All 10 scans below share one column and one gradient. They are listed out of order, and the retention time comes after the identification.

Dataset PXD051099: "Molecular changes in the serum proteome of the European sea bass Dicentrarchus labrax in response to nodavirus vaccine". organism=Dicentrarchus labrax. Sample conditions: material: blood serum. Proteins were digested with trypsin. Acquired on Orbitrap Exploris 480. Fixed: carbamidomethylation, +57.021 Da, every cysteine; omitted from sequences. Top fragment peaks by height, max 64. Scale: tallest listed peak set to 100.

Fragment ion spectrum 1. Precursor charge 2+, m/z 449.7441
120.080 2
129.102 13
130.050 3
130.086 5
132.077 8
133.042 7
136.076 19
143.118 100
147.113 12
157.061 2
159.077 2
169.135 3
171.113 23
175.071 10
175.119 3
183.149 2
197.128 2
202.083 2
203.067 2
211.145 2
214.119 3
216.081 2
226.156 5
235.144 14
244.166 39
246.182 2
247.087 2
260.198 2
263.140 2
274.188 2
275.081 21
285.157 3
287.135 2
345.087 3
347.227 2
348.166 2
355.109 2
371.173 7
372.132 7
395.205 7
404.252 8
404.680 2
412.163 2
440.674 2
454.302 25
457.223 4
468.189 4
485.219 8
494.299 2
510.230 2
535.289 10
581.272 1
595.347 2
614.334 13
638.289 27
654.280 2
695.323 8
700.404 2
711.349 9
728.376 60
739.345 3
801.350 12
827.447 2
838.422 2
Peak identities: 147.113 is y1+ | 244.166 is y2+ | 454.302 is y4+ | 614.334 is y5+ | 728.376 is y6+ | 827.447 is y7+ | 171.113 is b2+ | 285.157 is b3+ | 129.102 is y1-H2O+ | 130.086 is y1-NH3+ | 226.156 is y2-H2O+ | 711.349 is y6-NH3+ | 143.118 is a2+ | 183.149 is int PL-CO | 211.145 is int PL | 214.119 is int VN | 247.087 is int NC-CO | 275.081 is int NC | 371.173 is int CPL | 372.132 is int NCP | 485.219 is int NCPL | 133.042 is immonium C(cam)
Best candidate: AVNCPLPK
Match confidence: 0.99
Probable co-eluting peptide: DSCMGSLK, charge 2, m/z 449.19; its peaks: 203.067 is b2+ | 260.198 is y2+ | 347.227 is y3+ | 404.252 is y4+ | 535.289 is y5+ | 695.323 is y6+
Eluted at 24.4 min

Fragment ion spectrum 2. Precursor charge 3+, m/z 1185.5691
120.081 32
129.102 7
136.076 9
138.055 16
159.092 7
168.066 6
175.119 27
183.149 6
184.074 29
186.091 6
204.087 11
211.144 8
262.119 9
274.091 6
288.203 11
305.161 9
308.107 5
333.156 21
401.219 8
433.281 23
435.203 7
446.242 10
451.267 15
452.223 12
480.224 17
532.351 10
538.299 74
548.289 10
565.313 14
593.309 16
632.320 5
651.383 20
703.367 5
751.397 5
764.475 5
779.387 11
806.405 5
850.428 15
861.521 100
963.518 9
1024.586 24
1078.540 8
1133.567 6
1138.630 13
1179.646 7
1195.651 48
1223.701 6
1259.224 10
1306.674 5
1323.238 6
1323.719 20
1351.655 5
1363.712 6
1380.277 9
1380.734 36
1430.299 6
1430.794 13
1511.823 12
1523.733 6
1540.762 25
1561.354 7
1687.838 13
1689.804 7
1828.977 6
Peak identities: 175.119 is y1+ | 288.203 is y2+ | 451.267 is y3+ | 538.299 is y4+ | 651.383 is y5+ | 764.475 is y6+ | 861.521 is y7+ | 1024.586 is y8+ | 1138.630 is y9+ | 1195.651 is y10+ | 1323.719 is y11+ | 1380.734 is y12+ | 1540.762 is y13+ | 1687.838 is y14+ | 262.119 is b3+ | 333.156 is b4+ | 480.224 is b5+ | 593.309 is b6+ | 779.387 is b7+ | 850.428 is b8+ | 963.518 is b9+ | 1078.540 is b10+ | 1306.674 is y11-NH3+ | 1363.712 is y12-NH3+ | 1523.733 is y13-NH3+ | 305.161 is a4+ | 565.313 is a6+ | 751.397 is a7+ | 183.149 is int PL-CO | 211.144 is int PL | 308.107 is int FC | 120.081 is immonium F | 136.076 is immonium Y | 159.092 is immonium W
Best candidate: FGGAFIWALDLDDFNGQFCGQGNYPLISYLR
Match confidence: 0.99
Eluted at 99.8 min

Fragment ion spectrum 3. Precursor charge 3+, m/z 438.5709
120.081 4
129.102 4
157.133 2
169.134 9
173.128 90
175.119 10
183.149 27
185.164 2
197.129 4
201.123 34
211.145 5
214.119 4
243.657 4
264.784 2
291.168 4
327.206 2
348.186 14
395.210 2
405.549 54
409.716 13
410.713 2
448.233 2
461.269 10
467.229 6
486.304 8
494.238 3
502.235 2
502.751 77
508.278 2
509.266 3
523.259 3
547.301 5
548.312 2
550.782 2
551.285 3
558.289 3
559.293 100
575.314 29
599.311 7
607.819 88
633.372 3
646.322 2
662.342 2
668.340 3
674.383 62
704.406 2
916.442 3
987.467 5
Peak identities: 175.119 is y1+ | 448.233 is y3+ | 547.301 is y4+ | 409.716 is y6++ | 467.229 is y7++ | 502.751 is y8++ | 559.293 is y9++ | 607.819 is y10++ | 405.549 is y10+++ | 197.129 is b2+ | 916.442 is y7-NH3+ | 987.467 is y8-NH3+ | 494.238 is y8-NH3++ | 550.782 is y9-NH3++ | 599.311 is y10-NH3++ | 169.134 is a2+ | 183.149 is int PL-CO | 211.145 is int PL | 668.340 is int PLADRD | 551.285 is y9-NH3++ isotope
Best candidate: VPLADRDVCIR
Match confidence: 0.99
Eluted at 33.9 min

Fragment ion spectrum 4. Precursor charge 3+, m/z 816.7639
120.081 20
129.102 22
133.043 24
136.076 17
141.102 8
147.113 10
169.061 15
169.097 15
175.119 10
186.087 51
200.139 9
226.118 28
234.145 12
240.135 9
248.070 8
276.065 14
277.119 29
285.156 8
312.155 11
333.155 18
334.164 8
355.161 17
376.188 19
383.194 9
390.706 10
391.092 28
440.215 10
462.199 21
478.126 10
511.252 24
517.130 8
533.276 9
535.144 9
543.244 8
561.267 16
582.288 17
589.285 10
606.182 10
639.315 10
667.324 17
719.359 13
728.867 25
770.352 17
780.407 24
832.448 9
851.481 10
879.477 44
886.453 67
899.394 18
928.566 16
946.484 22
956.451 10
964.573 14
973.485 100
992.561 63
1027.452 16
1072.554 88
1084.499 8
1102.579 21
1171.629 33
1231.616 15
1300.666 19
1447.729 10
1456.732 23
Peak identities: 147.113 is y1+ | 234.145 is y2+ | 719.359 is y6+ | 832.448 is y7+ | 946.484 is y8+ | 1102.579 is y10+ | 1231.616 is y11+ | 1456.732 is y13+ | 728.867 is y13++ | 667.324 is b5+ | 334.164 is b5++ | 780.407 is b6+ | 390.706 is b6++ | 879.477 is b7+ | 992.561 is b8+ | 129.102 is y1-H2O+ | 928.566 is b8-CH4SO+ | 851.481 is a7+ | 355.161 is int PQE | 511.252 is int PQEGV | 136.076 is immonium Y
Best candidate: RSYM[+15.9949]LLVLPQEGVNIQDIESK
Match confidence: 0.99
Eluted at 78.1 min

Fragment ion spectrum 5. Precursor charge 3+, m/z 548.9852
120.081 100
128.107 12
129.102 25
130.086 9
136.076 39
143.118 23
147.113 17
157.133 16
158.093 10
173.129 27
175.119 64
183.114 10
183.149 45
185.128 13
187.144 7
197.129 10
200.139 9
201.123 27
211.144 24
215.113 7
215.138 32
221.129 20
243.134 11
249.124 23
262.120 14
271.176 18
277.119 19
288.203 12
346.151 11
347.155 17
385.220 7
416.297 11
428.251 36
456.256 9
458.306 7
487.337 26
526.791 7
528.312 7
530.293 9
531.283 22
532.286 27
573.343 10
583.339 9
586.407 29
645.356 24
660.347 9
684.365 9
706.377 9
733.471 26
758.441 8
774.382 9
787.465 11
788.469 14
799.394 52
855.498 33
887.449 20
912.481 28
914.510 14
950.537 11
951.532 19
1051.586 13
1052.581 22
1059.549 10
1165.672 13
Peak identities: 147.113 is y1+ | 416.297 is y3+ | 487.337 is y4+ | 586.407 is y5+ | 733.471 is y6+ | 456.256 is b4+ | 684.365 is b6+ | 799.394 is b7+ | 912.481 is b8+ | 1059.549 is b9+ | 129.102 is y1-H2O+ | 130.086 is y1-NH3+ | 200.139 is y3-NH3++ | 530.293 is y9-NH3++ | 120.081 is immonium F
Best candidate: GREILDDLFVALRK
Match confidence: 0.99
Eluted at 77.5 min

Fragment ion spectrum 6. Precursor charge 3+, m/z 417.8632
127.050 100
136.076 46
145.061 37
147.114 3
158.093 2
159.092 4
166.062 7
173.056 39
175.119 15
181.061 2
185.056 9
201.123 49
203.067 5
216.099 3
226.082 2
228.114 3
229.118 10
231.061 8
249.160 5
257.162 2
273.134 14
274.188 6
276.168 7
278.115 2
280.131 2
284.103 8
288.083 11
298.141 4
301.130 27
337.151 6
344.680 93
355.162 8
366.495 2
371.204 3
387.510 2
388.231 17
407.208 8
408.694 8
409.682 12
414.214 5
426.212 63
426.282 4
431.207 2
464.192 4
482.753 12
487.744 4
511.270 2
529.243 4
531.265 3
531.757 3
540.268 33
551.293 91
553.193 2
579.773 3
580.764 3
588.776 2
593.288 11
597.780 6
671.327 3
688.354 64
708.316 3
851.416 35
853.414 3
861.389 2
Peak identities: 175.119 is y1+ | 274.188 is y2+ | 388.231 is y3+ | 551.293 is y4+ | 688.354 is y5+ | 344.680 is y5++ | 851.416 is y6+ | 426.212 is y6++ | 482.753 is y7++ | 540.268 is y8++ | 597.780 is y9++ | 173.056 is b2+ | 288.083 is b3+ | 158.093 is y1-NH3+ | 257.162 is y2-NH3+ | 371.204 is y3-NH3+ | 671.327 is y5-NH3+ | 531.265 is y8-H2O++ | 531.757 is y8-NH3++ | 588.776 is y9-H2O++ | 145.061 is a2+ | 201.123 is int DI-CO | 203.067 is int DD-CO | 229.118 is int DI | 231.061 is int DD | 273.134 is int YH-CO | 278.115 is int YN | 301.130 is int YH | 414.214 is int IYH | 464.192 is int YHY | 529.243 is int DIYH | 136.076 is immonium Y
Best candidate: GDDIYHYNVR
Match confidence: 0.99
Eluted at 31.6 min

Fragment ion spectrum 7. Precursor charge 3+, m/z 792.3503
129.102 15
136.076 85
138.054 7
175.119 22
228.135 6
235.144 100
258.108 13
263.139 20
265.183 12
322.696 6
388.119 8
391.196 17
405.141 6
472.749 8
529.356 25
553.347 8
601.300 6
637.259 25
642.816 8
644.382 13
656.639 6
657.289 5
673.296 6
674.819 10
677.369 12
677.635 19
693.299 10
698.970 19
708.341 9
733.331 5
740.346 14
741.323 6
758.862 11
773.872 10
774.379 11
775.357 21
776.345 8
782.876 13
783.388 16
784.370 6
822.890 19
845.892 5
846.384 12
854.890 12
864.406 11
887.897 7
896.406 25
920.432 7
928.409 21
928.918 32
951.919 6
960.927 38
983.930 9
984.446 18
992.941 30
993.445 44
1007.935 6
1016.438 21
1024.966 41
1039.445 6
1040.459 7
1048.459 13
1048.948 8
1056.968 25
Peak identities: 175.119 is y1+ | 529.356 is y4+ | 265.183 is y4++ | 644.382 is y5+ | 322.696 is y5++ | 472.749 is y8++ | 601.300 is y10++ | 674.819 is y11++ | 740.346 is y12++ | 854.890 is y14++ | 928.409 is y15++ | 992.941 is y16++ | 1056.968 is y17++ | 263.139 is b2+ | 391.196 is b3+ | 642.816 is y11-CH4SO++ | 708.341 is y12-CH4SO++ | 822.890 is y14-CH4SO++ | 845.892 is y14-H2O++ | 846.384 is y14-NH3++ | 896.406 is y15-CH4SO++ | 960.927 is y16-CH4SO++ | 983.930 is y16-H2O++ | 1024.966 is y17-CH4SO++ | 1048.459 is y17-NH3++ | 235.144 is a2+ | 228.135 is int VQ | 258.108 is int QE | 136.076 is immonium Y | 928.918 is y15++ isotope | 993.445 is y16++ isotope
Best candidate: YVQEM[+15.9949]QTMM[+15.9949]EQNADDVRVR
Match confidence: 0.90
Also possible: YVQEM[+15.9949]QTM[+15.9949]MEQNADDVRVR (0.05)
Eluted at 32.1 min

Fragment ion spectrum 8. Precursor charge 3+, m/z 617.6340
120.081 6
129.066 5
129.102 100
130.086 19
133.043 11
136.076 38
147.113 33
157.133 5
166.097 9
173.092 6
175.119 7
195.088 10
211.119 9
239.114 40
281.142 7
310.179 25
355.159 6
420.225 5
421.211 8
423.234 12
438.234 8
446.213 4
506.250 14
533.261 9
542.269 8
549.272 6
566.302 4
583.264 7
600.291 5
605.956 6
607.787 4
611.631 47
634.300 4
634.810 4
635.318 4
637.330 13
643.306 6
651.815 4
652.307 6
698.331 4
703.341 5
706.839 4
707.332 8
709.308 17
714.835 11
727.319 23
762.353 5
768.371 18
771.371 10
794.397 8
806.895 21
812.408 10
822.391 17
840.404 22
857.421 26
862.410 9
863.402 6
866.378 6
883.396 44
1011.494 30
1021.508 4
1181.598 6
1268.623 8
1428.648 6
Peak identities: 147.113 is y1+ | 310.179 is y2+ | 438.234 is y3+ | 637.330 is y5+ | 768.371 is y6+ | 883.396 is y7+ | 1011.494 is y8+ | 506.250 is y8++ | 1181.598 is y10+ | 1268.623 is y11+ | 1428.648 is y12+ | 714.835 is y12++ | 806.895 is y14++ | 857.421 is y15++ | 239.114 is b2+ | 423.234 is b4+ | 583.264 is b5+ | 727.319 is b7+ | 840.404 is b8+ | 542.269 is b10++ | 607.787 is b11++ | 643.306 is b12++ | 707.332 is b13++ | 129.102 is y1-H2O+ | 130.086 is y1-NH3+ | 420.225 is y3-H2O+ | 421.211 is y3-NH3+ | 549.272 is y4-NH3+ | 866.378 is y7-NH3+ | 709.308 is b7-H2O+ | 355.159 is b7-H2O++ | 822.391 is b8-H2O+ | 533.261 is b10-H2O++ | 634.300 is b12-H2O++ | 698.331 is b13-H2O++ | 762.353 is b14-H2O++ | 211.119 is a2+ | 812.408 is a8+ | 611.631 is precursor-H2O+++ | 173.092 is int TA | 133.043 is immonium C(cam) | 136.076 is immonium Y
Best candidate: HTAICSGIKDMAQQYK
Match confidence: 0.99
Eluted at 33.6 min

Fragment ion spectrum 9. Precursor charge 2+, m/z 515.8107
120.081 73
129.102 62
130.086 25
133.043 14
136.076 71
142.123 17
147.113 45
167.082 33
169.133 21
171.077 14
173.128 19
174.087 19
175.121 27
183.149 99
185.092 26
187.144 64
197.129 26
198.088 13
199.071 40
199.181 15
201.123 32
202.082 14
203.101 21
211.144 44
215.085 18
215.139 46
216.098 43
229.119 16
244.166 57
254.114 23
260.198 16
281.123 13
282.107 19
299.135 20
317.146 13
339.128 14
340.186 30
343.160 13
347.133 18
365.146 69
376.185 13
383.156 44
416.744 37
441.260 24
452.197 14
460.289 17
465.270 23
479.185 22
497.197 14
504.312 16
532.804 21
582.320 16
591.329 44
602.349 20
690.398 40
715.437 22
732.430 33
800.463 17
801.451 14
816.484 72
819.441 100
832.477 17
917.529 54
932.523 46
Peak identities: 147.113 is y1+ | 260.198 is y2+ | 602.349 is y5+ | 715.437 is y6+ | 816.484 is y7+ | 917.529 is y8+ | 215.139 is b2+ | 129.102 is y1-H2O+ | 130.086 is y1-NH3+ | 197.129 is b2-H2O+ | 187.144 is a2+
Best candidate: ITTLNDLLK
Match confidence: 0.99
Eluted at 68.3 min

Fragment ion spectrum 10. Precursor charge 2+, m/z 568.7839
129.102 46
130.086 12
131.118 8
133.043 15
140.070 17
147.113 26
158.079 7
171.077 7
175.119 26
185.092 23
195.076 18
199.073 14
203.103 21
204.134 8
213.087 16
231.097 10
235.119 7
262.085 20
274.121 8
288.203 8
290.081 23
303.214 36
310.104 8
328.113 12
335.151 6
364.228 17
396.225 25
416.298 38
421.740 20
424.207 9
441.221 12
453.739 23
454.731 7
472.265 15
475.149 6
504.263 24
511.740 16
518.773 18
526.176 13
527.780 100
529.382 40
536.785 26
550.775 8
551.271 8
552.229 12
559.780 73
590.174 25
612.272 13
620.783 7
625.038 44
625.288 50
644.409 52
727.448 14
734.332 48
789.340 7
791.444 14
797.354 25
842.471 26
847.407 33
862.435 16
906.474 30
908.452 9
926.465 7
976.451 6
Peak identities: 147.113 is y1+ | 303.214 is y2+ | 416.298 is y3+ | 529.382 is y4+ | 644.409 is y5+ | 791.444 is y6+ | 396.225 is y6++ | 906.474 is y7+ | 453.739 is y7++ | 504.263 is y8++ | 231.097 is b2+ | 129.102 is y1-H2O+ | 130.086 is y1-NH3+ | 727.448 is y6-CH4SO+ | 364.228 is y6-CH4SO++ | 842.471 is y7-CH4SO+ | 421.740 is y7-CH4SO++ | 472.265 is y8-CH4SO++ | 213.087 is b2-H2O+ | 328.113 is b3-H2O+ | 475.149 is b4-H2O+ | 590.174 is b5-H2O+ | 203.103 is a2+ | 536.785 is precursor-CH4SO++ | 559.780 is precursor-H2O++
Best candidate: ETDM[+15.9949]DIIRK
Match confidence: 0.99
Eluted at 20.2 min